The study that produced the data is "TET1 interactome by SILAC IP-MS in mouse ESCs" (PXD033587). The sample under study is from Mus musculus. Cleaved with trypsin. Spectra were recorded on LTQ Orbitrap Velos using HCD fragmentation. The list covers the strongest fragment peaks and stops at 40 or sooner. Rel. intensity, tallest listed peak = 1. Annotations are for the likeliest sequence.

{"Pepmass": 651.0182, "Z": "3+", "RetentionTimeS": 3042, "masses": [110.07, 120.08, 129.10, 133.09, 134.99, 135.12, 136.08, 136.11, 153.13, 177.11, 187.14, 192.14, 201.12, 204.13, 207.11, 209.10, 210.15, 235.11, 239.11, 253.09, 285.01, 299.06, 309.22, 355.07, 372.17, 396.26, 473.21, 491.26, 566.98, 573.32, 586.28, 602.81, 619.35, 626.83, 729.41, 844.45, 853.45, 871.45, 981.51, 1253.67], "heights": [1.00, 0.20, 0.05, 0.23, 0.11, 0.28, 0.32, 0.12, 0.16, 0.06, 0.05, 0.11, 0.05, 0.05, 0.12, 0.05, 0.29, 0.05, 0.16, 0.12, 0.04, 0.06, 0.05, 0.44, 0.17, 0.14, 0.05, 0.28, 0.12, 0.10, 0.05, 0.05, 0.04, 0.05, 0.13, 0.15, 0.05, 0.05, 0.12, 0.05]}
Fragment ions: 110.07 -> imm(H), 136.08 -> imm(Y), 210.15 -> y2, 135.12 -> y1-H2O, 491.26 -> y9^2, 120.08 -> imm(F), 372.17 -> b3, 153.13 -> y1, 239.11 -> internal-HT, 844.45 -> y8, 396.26 -> y4, 729.41 -> y7, 207.11 -> a2, 136.11 -> y1-NH3, 981.51 -> y9, 253.09 -> internal-HD, 192.14 -> y2-H2O, 473.21 -> b4, 602.81 -> b11-H2O^2, 209.10 -> internal-AH, 309.22 -> y3, 853.45 -> b8-H2O, 626.83 -> y12^2, 871.45 -> b16^2, 235.11 -> b2
Proposed peptides:
1. YAHTLITAVHDSFVSVGK[+6.0201]	near certain, 99%
PTMs: a heavy SILAC label on K18; Molecular formula: C83[13C]6H137N23O26; Error: +1.1 ppm; Cleavages seen: 11 of 17; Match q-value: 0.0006; From protein: Telomere-associated protein RIF1 (Rif1, Q6PR54); Position in protein: 470-487; Organism: Mus musculus